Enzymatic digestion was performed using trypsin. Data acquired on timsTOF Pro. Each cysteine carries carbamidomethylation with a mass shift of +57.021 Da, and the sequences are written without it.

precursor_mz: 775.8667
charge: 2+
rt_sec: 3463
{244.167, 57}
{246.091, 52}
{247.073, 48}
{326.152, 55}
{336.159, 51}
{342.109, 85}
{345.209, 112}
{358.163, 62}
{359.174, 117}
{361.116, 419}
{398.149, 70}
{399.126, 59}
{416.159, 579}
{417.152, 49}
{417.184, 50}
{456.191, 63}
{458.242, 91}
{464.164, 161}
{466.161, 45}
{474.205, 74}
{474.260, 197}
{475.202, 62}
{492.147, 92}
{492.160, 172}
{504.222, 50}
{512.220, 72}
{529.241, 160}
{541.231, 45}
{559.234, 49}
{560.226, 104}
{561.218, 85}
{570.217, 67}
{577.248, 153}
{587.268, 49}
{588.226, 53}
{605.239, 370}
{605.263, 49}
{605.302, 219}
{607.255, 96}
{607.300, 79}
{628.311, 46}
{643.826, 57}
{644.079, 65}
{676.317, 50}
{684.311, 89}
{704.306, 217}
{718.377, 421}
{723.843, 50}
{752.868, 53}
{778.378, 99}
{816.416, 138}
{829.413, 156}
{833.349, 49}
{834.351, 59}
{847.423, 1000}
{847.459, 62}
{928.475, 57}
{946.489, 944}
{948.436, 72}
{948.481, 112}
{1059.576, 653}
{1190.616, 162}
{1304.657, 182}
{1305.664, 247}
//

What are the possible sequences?
DMGGMLVELMETPK
Assignment confidence: 0.99

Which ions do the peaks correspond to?
y2 (244.167), int(MGG) (246.091), b2 (247.073), y3 (345.209), int(GGML) (359.174), b4 (361.116), a5 (464.164), y4 (474.260), b5 (492.160), a6 (577.248), b6 (605.239), y5 (605.302), y12-H2O 2+ (643.826), a7 (676.317), b7 (704.306), y6 (718.377), y7-H2O (829.413), b8 (833.349), y7 (847.423), y8-H2O (928.475), y8 (946.489), y9 (1059.576), y10 (1190.616), y12 (1304.657), y12 isotope (1305.664)

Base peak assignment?
m/z 847.423 is identified as y7, representing the last 7 residues (ELMETPK), charge 1+.